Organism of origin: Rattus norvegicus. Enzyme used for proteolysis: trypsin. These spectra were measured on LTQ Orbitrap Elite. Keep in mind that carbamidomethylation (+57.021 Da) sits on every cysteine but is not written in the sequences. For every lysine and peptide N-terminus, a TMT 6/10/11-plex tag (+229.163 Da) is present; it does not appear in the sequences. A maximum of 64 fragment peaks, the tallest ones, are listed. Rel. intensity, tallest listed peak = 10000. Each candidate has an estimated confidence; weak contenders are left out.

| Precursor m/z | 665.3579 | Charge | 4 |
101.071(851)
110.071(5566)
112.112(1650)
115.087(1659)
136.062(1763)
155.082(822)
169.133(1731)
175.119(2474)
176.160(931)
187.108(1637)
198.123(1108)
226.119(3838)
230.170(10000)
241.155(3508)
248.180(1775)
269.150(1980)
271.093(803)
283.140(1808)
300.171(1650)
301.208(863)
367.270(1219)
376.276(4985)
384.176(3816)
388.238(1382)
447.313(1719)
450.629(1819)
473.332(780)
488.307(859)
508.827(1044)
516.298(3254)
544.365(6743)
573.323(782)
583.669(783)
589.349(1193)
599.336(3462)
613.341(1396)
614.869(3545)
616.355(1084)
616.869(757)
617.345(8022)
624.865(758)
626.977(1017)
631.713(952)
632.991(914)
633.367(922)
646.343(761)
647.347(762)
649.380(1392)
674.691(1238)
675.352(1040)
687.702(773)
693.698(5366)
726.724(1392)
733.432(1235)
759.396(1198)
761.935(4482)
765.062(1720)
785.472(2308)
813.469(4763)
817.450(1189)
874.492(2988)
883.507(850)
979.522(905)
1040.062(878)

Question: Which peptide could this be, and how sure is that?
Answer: ASQTPVPQGPAS[+79.9663]PDKDPAK, 99%

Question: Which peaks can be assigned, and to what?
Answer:
376.276	y1
447.313	y2
544.365	y3
508.827	y5 2+
614.869	y7 2+
301.208	b1
388.238	b2
516.298	b3
617.345	b4
813.469	b6
649.380	y8-H3PO4 2+
761.935	y11-H3PO4 2+
874.492	y13-H3PO4 2+
599.336	b4-H2O
488.307	a3
589.349	a4
785.472	a6
226.119	internal GPA
283.140	internal PQG
101.071	imm Q
230.170	whole tag

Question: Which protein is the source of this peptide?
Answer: Zinc finger homeobox 3 (Zfhx3, A0ABK0L407), residues 3427 to 3445.

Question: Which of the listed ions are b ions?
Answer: b1, b2, b3, b4 and b6.

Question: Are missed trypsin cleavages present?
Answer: 1, after K15.

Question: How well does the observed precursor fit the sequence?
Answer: -0.4 ppm, based on a calculated m/z of 665.3581.